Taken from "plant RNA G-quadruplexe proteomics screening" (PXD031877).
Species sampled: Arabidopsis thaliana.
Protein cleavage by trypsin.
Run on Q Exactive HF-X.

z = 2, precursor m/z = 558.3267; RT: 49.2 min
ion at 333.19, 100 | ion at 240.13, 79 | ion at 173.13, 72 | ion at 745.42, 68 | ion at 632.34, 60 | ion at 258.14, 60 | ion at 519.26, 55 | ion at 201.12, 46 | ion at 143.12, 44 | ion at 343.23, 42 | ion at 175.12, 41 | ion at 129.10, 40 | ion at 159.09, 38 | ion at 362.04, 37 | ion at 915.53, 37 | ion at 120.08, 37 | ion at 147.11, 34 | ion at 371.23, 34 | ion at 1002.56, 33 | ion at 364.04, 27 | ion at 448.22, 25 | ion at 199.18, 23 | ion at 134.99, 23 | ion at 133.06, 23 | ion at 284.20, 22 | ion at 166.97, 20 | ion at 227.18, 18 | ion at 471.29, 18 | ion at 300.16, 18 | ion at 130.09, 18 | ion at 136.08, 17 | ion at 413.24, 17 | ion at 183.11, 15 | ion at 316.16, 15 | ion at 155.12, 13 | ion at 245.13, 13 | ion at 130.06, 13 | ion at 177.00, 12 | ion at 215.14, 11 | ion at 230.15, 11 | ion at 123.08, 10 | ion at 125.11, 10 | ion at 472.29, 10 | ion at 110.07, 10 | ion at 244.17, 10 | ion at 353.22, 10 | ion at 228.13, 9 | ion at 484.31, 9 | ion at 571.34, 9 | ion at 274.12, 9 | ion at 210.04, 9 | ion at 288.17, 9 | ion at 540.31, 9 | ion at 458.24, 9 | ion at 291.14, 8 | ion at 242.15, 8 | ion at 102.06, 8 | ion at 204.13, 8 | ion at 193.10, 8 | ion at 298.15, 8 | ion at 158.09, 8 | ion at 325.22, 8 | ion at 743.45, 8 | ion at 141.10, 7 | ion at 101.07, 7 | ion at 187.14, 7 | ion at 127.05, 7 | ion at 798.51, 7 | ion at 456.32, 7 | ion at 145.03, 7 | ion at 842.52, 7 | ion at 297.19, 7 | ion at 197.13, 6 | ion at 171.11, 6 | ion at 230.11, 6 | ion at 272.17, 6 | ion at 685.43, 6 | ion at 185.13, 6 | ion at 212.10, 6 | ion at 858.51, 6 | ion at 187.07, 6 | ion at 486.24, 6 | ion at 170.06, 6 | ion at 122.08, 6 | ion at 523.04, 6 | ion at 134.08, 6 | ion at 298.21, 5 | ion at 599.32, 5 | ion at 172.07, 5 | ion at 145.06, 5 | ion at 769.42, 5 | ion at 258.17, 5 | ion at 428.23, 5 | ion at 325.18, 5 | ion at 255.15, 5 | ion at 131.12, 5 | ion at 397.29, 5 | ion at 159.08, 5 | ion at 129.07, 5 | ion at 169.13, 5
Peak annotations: y1 +K = 147.11, y2 +W = 333.19, y3 +D = 448.22, y4 +A = 519.26, y5 +I = 632.34, y6 +I = 745.42, y7 +I = 858.51, y8 +G = 915.53, y9 +S = 1002.56, b2 +LS = 201.12, b3 +G = 258.14, b4 +I = 371.23, b5 +I = 484.31, y1-H2O = 129.10, y1-NH3 = 130.09, y2-NH3 = 316.16, b2-H2O = 183.11, b3-H2O = 240.13, b4-H2O = 353.22, a2 = 173.13, a3 = 230.15, a4 = 343.23, a5 = 456.32, SG-H2O internal = 127.05, GI-CO internal = 143.12, SG internal = 145.06, AD-CO internal = 159.08, GI internal = 171.11, IA internal = 185.13, AD internal = 187.07, II-CO internal = 199.18, II internal = 227.18, GII internal = 284.20, IIA internal = 298.21, IAD internal = 300.16, IIAD internal = 413.24, IADW internal = 486.24, imm W = 159.09
ID: LSGIIIADWK (near certain)
PTMs: none
Elemental formula: C53H86N12O14
Calculated mass: 1114.6386 Da
Explained intensity: 63%
Bonds covered: 9 of 9
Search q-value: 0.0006
Neutral mass: 1114.639 Da